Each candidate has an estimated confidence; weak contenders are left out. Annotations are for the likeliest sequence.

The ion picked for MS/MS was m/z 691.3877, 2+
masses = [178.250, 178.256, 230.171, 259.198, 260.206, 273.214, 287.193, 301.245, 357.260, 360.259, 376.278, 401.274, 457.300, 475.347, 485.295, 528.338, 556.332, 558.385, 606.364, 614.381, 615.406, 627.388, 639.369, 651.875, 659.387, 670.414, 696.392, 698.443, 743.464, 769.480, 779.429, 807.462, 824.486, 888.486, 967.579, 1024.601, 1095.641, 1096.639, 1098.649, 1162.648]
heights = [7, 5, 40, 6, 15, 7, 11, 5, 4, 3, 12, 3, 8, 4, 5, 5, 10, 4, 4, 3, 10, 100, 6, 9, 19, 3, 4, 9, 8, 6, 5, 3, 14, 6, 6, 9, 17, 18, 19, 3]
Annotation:
230.171  tag ion
259.198  a1
287.193  b1
376.278  y1
457.300  a3
475.347  y2
485.295  b3
528.338  a4
556.332  b4
558.385  y3-CH4SO
615.406  y4-CH4SO
639.369  b5-CH4SO
659.387  prec-CH4SO++
696.392  b6-CH4SO
Best hit: [TMT6plex]-GPTAM[Oxidation]GM[Oxidation]VK[TMT6plex]
Certainty: 0.90
Precursor mass error: +7.1 ppm | Protein's organism: Desulfitobacterium hafniense | Residues whose order the peaks leave open: P2-T3, M5-M7

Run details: The biological material was derived from Desulfitobacterium hafniense DCB-2. Recorded for this sample: strain: DCB-2; material: cells; extract: OFF-Gel peptide fraction; fraction: 12. The protease used was trypsin. How were the spectra acquired? On Orbitrap Fusion Lumos, using HCD.